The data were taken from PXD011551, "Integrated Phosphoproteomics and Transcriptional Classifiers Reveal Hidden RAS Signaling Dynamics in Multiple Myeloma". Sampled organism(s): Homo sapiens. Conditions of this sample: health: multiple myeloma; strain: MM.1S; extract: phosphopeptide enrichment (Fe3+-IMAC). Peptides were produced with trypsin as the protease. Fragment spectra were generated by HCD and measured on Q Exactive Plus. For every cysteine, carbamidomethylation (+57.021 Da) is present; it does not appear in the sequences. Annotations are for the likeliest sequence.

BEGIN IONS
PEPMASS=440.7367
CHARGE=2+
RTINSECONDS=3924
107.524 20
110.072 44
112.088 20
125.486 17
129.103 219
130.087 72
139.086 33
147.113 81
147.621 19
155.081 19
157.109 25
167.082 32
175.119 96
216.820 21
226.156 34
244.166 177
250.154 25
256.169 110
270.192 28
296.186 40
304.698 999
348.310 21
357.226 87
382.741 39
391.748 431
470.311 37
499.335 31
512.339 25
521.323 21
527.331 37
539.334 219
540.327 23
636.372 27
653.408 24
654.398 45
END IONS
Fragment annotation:
147.113 y1
244.166 y2
270.192 b2
357.226 b3
470.311 b4
129.103 y1-H2O
130.087 y1-NH3
226.156 y2-H2O
539.334 b5-H3PO4
391.748 precursor-H3PO4(2+)
112.088 immonium R-NH3
First choice: RLSLS(+79.97)PK
Match confidence: medium, 75%
Not ruled out: LRSLS(+79.97)PK (very low, 15%); RSLLS(+79.97)PK (very low, 5%)
The evidence is split between these peptides.
Observed mass: 879.459 Da